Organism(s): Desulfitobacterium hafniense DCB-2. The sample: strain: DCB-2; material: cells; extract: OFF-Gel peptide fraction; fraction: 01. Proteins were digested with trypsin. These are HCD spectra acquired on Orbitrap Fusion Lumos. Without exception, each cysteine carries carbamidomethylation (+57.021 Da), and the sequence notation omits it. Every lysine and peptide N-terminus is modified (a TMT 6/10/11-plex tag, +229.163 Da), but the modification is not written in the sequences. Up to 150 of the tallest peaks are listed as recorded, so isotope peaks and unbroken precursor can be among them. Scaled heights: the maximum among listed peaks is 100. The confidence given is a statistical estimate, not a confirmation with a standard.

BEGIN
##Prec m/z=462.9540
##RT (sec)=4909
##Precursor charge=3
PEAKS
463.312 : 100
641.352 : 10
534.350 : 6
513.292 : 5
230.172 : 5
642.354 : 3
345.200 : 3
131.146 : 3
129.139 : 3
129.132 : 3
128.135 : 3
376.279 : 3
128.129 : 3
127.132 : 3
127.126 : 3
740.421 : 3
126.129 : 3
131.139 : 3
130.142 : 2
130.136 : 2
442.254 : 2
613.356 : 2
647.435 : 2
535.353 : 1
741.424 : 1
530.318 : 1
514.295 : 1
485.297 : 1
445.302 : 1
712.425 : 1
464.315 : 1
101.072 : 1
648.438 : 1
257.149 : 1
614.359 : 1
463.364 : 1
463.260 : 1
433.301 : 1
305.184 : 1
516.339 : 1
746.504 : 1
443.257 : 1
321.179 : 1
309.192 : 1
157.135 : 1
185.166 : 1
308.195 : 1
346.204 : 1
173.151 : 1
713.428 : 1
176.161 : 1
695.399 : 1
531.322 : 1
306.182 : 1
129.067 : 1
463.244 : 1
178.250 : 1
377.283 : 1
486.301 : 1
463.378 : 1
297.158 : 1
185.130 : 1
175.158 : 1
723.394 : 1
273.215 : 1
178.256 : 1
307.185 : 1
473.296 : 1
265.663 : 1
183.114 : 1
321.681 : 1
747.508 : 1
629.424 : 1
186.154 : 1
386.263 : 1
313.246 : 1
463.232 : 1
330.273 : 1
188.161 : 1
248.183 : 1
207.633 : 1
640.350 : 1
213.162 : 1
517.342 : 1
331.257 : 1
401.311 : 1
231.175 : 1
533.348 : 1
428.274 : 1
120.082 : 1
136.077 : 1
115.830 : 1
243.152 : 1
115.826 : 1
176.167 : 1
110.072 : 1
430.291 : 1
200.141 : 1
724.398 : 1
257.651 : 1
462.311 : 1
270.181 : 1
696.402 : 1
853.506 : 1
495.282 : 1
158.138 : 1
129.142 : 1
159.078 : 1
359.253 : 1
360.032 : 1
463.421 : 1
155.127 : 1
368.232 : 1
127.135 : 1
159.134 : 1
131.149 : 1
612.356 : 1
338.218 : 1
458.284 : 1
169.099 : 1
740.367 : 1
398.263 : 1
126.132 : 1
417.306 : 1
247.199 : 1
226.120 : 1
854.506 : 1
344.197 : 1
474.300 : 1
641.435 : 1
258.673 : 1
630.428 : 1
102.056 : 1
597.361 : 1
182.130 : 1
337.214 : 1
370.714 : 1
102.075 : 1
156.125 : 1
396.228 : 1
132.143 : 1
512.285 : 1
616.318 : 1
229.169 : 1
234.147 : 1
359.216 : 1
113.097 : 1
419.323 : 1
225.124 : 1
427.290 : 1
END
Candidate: DPAQVLASK 99%
Molecular formula: C56[13C]8H109N13[15N]2O18
Theoretical neutral mass: 1385.8284 Da
Precursor error: +8.5 ppm
Share of listed intensity explained: 44%
From protein: Uncharacterized protein (Dhaf_3720, B8FRH6)
Position in protein: 95-103
Precursor neutral mass: 1385.840 Da
Fragment annotation:
101.07  immonium Q
102.08  immonium Q iso1
126.13  tag reporter
126.13  tag reporter
127.13  tag reporter
127.13  tag reporter
127.14  tag reporter
128.13  tag reporter
128.14  tag reporter
129.13  tag reporter
129.14  tag reporter
129.14  tag reporter
130.14  tag reporter
130.14  tag reporter
131.14  tag reporter
131.15  tag reporter
131.15  tag reporter
132.14  tag reporter iso1
157.14  LA-CO internal
158.14  LA-CO internal iso1
159.08  AS internal
169.10  PA internal
185.13  LA internal
185.17  VL-CO internal
213.16  VL internal
230.17  whole tag
231.18  whole tag iso1
258.67  y3-H2O++
297.16  PAQ internal
345.20  b1
346.20  b1 iso1
359.25  y1-NH3
376.28  y1
377.28  y1 iso1
396.23  PAQV internal
442.25  b2
443.26  b2 iso1
445.30  y2-H2O
485.30  a3
486.30  a3 iso1
495.28  b3-H2O
513.29  b3
514.30  b3 iso1
516.34  y3-H2O
517.34  y3-H2O iso1
534.35  y3
535.35  y3 iso1
613.36  a4
614.36  a4 iso1
629.42  y4-H2O
630.43  y4-H2O iso1
641.35  b4
642.35  b4 iso1
647.44  y4
648.44  y4 iso1
712.43  a5
713.43  a5 iso1
723.39  b5-NH3
724.40  b5-NH3 iso1
740.42  b5
741.42  b5 iso1
746.50  y5
747.51  y5 iso1
853.51  b6
854.51  b6 iso1